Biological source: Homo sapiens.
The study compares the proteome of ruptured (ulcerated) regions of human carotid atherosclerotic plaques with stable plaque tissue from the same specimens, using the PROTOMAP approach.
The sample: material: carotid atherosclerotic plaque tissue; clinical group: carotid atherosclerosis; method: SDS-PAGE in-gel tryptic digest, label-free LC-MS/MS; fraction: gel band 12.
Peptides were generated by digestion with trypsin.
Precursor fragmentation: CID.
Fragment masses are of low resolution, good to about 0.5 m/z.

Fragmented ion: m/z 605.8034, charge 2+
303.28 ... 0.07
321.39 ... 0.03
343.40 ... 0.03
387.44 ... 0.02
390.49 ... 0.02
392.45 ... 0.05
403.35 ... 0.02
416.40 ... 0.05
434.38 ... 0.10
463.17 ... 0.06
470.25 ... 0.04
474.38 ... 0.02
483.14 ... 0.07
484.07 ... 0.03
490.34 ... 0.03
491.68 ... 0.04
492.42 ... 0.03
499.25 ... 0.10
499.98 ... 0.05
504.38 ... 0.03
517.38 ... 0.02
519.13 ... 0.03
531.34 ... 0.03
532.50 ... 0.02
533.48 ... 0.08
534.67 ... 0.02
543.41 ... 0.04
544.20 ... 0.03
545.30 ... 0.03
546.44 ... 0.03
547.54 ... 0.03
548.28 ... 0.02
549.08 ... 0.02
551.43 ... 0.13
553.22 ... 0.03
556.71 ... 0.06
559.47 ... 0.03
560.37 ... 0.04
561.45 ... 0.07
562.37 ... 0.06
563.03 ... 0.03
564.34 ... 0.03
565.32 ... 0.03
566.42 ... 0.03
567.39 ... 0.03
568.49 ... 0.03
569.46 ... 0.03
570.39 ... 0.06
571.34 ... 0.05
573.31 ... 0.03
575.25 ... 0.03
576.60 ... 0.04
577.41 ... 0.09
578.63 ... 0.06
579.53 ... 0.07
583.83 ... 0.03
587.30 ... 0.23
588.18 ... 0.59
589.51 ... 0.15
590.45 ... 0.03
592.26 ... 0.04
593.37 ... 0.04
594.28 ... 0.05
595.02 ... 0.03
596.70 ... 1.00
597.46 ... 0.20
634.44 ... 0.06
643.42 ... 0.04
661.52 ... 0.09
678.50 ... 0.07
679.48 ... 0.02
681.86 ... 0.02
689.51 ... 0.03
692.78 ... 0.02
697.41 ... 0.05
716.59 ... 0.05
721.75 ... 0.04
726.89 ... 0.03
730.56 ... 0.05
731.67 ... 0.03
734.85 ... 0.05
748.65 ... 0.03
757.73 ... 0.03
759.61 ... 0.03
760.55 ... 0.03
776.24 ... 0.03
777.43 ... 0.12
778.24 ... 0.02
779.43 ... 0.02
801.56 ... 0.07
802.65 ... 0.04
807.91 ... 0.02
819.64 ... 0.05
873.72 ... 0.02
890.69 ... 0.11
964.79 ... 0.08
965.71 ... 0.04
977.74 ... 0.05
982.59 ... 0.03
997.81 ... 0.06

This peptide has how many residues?
Length: 12 residues.

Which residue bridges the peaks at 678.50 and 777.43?
Here the gap is 98.93, a match for valine (V) with its residue mass of 99.07.

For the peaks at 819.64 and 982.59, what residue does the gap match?
Spacing 162.95 -> tyrosine (Y), residue mass 163.06.

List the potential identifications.
DLYANTVLSGGT - near certain, 99%

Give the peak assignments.
321.39: y(4)+, 434.38: y(5)+, 533.48: y(6)+, 534.67: y(6)+ isotope, 559.47: b(5)-H2O+, 560.37: b(5)-NH3+, 577.41: b(5)+, 596.70: p-H2O++, 634.44: y(7)+, 661.52: b(6)-NH3+, 678.50: b(6)+, 679.48: b(6)+ isotope, 777.43: b(7)+, 778.24: b(7)+ isotope, 819.64: y(9)+, 890.69: b(8)+, 982.59: y(10)+